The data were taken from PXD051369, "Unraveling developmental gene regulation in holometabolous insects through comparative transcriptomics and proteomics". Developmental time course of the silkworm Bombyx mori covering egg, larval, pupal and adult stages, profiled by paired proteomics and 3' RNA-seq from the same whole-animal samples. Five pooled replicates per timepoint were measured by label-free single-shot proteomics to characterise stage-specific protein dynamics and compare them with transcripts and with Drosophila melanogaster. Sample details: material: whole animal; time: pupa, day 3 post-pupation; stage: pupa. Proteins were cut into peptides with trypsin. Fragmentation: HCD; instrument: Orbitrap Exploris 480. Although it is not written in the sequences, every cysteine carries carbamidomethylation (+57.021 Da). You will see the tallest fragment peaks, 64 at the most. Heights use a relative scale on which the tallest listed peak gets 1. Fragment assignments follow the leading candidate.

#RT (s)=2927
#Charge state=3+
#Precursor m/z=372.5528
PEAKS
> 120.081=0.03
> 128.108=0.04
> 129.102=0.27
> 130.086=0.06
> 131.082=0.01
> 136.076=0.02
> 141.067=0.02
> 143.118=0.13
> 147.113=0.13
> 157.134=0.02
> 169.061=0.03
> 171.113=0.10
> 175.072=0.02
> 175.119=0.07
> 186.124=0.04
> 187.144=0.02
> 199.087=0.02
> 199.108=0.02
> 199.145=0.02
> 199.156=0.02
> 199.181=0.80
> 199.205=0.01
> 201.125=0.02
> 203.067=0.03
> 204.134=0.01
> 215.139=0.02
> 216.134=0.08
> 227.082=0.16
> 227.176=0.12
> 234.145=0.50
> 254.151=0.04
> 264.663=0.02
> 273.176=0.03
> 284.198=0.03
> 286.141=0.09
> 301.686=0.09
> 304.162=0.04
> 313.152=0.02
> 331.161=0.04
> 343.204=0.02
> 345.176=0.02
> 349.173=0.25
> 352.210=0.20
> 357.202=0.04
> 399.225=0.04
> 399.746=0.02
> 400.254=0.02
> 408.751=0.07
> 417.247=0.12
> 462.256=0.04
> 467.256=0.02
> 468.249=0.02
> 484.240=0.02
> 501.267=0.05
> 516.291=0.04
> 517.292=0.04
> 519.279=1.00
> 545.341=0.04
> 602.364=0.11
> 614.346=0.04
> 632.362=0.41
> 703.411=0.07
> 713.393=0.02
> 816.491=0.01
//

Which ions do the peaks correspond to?
175.119	y1 +R
304.162	y2 +E
417.247	y3 +I
545.341	y4 +K
273.176	y4^2
602.364	y5 +G
301.686	y5^2
703.411	y6 +T
352.210	y6^2
816.491	y7 +L
408.751	y7^2
264.663	y4-NH3^2
343.204	y6-H2O^2
399.746	y7-H2O^2
169.061	b2-H2O

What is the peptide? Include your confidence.
EGILTGKIER - 0.99

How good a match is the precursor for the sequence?
Calc. m/z 372.5522, error +1.7 ppm.

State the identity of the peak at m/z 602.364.
m/z 602.364 corresponds to y5, i.e. the last 5 residues (GKIER), charge 1+.

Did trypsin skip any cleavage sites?
It contains 1, located after K7.